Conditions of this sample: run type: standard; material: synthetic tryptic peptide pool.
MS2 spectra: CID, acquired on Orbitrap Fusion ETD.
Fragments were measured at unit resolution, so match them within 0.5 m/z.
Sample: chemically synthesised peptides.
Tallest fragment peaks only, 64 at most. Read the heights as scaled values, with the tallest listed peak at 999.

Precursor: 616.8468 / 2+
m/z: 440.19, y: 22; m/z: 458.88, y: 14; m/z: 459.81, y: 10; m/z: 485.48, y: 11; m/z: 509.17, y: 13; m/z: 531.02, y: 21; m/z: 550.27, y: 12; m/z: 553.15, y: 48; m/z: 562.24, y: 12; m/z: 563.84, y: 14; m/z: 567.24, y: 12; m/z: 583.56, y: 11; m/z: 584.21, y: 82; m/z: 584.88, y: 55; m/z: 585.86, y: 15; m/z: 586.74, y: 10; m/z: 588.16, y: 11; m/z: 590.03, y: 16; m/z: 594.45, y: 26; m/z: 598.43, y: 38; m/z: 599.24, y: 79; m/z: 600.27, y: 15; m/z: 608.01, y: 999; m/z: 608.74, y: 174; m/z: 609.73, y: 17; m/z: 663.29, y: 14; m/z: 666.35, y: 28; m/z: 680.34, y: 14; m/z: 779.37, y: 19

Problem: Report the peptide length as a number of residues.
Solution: 10 residues in total.

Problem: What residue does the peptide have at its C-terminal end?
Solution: Arginine, symbol R.

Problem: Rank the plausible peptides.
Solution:
1) QSTHLILHQR (prob. 99%)

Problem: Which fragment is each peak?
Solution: 440.19 y3 | 608.01 prec-H2O++ | 608.74 prec-NH3++ | 666.35 y5

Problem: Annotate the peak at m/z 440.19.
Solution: Peak at m/z 440.19, assigned y3: the last 3 residues (HQR), charge 1+.

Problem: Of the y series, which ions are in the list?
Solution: y3 and y5.

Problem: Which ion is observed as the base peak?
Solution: You are looking at prec-H2O++ at m/z 608.01, which corresponds to the whole peptide after loss of water.